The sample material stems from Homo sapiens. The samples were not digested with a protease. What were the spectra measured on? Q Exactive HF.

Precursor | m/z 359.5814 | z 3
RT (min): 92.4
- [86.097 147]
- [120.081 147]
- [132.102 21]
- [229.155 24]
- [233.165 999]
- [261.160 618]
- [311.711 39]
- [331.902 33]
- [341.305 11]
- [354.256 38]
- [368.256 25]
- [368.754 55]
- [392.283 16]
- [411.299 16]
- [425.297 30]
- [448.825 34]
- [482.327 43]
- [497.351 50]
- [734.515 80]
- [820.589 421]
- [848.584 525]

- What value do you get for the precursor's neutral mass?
  First m/z − 1.00728, then × 3: 1075.722 Da.

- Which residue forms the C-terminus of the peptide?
  L/I, that is, leucine or isoleucine.

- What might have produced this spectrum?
  LPRVRLLPL
How sure: fairly high
Other possibilities: none close

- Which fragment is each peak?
  y1: 132.10
y2: 229.16
y8 2+: 482.33
b5 2+: 311.71
b6 2+: 368.26
b7: 848.58
a7: 820.59
immonium L/I: 86.10

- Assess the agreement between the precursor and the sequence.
  The deviation from the calculated m/z of 359.5816 is -0.6 ppm.